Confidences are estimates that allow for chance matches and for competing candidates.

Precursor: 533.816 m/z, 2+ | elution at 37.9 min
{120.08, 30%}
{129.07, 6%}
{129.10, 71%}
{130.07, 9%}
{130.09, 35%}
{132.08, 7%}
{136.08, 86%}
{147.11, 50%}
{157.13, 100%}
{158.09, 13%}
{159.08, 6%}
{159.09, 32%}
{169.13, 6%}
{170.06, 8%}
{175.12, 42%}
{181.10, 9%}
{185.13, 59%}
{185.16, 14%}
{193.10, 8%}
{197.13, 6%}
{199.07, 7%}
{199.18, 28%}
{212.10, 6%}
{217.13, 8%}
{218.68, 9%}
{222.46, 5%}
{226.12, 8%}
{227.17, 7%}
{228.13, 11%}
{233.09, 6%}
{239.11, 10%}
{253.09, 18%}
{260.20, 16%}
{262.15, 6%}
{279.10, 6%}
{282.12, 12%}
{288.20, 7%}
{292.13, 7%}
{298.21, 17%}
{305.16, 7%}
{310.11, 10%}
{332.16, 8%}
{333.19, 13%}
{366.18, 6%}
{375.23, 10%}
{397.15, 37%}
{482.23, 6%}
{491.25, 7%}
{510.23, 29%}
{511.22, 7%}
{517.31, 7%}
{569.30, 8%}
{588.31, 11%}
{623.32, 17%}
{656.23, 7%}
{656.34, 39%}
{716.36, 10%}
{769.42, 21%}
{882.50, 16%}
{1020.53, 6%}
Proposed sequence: AILISGHDLK
Conf.: 0.99
Chemical formula: C48H83N13O14
Calculated monoisotopic mass: 1065.6182 Da
Bond coverage: 7 of 9
Source protein: Hydroxylamine reductase (hcp, B4F1C2)
Residues: 243-252
Protein's organism: Proteus mirabilis
Precursor neutral mass: 1065.617 Da
Residues the ladder does not order: A1-I2, G6-H7
Peaks accounted for: 147.11 [y1], 260.20 [y2], 375.23 [y3], 569.30 [y5], 656.34 [y6], 769.42 [y7], 882.50 [y8], 185.13 [b2], 298.21 [b3], 129.10 [y1-H2O], 130.09 [y1-NH3], 157.13 [a2], 282.12 [SGH internal], 310.11 [GHD internal], 366.18 [HDL internal], 397.15 [SGHD internal]

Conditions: Species in the dataset: Candida albicans and Proteus mirabilis HI4320. Pellets were bead-beaten in SDS lysis buffer; supernatants were concentrated on C4 SPE. Proteins were reduced, alkylated, acetone-precipitated and digested with trypsin/LysC. Nano-LC on a 50 cm C18 column, positive ESI, Q Exactive HF data-dependent Top15 HCD, label-free. Experimental condition: strain: HI4320; medium: KBM cell culture medium; treatment: none (unconditioned medium); time: 5 h. Protein digestion was performed with trypsin. Which instrument? Q Exactive HF.